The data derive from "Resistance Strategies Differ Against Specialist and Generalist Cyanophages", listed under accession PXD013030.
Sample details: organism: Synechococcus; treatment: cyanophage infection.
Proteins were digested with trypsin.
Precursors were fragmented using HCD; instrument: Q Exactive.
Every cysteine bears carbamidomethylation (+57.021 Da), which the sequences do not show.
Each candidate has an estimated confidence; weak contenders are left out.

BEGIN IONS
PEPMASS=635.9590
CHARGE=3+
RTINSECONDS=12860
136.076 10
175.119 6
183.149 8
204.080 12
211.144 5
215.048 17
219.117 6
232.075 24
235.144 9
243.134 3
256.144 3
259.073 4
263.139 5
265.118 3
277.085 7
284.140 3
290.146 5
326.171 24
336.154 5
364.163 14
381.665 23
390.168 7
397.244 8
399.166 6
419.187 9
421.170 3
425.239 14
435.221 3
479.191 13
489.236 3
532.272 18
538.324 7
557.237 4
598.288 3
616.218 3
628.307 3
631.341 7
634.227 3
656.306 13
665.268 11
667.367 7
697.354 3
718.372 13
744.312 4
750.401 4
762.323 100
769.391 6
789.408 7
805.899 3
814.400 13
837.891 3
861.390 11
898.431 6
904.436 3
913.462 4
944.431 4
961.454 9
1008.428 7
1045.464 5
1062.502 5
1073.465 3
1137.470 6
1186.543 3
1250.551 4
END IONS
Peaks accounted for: y3 +GCK 364.16, y4 +D 479.19, y5 +W 665.27, y6 +P 762.32, y6(2+) 381.67, y7 +V 861.39, y8 +M(ox) 1008.43, y9 +E 1137.47, y10 +L 1250.55, y14(2+) 837.89, b2 +AC 232.08, b5 +PLD 557.24, b6 +V 656.31, b7 +L 769.39, b8 +E 898.43, b9 +M(ox) 1045.46, y6-H2O 744.31, y8-CH4SO 944.43, y9-CH4SO 1073.47, y14-CH4SO(2+) 805.90, a2 204.08, a6 628.31, internal PL-CO 183.15, internal PL 211.14, internal LE 243.13, internal PW-CO 256.14, internal EM(ox)-H2O 259.07, internal EM(ox) 277.09, internal PW 284.14, internal PLD 326.17, internal LEM(ox) 390.17, internal PWD 399.17, internal PLDV 425.24, internal VLEM(ox) 489.24, internal PLDVL 538.32, internal PWDGC 616.22, internal PLDVLE 667.37
Putative IDs:
1. ACPLDVLEM(ox)VPWDGCK | 99%
Modified residues: oxidation on M9 | Theoretical neutral mass: 1904.8471 Da | Explained intensity: 68% | Bond coverage: 10 of 15 | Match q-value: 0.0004 | Residues the ladder does not order: A1-C2, P3-D5, G14-K16